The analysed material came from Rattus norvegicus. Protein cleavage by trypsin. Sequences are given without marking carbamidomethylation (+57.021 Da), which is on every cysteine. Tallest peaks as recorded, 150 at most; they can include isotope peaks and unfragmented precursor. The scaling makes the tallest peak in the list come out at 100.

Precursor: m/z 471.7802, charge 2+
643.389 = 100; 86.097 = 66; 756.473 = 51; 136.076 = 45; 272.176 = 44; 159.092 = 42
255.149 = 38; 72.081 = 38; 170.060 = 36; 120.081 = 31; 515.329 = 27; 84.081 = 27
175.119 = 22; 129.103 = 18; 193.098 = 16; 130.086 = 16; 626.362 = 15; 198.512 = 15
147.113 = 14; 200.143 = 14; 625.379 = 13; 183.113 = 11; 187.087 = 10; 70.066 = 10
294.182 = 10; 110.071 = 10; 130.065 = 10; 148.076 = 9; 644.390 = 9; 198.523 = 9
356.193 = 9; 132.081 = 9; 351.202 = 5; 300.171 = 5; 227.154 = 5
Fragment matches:
175.119  y1
515.329  y4
643.389  y5
756.473  y6
300.171  b2
626.362  y5-NH3
272.176  a2
356.193  int IQN
86.097  imm. L/I
159.092  imm. W
644.390  y5 M+1
Putative IDs:
1. WIQNIIR (confidence 95%)
2. WIQIINR (confidence 5%)
Chemical formula: C44H71N13O10
Calculated monoisotopic mass: 941.5447 Da
Intensity explained: 48%
Bond coverage: 4 of 6
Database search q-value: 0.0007
From protein: Kallikrein i (Klk6, A0A1R3UDT9)
Location: 252-258
Stretches of unproven order: N4-I6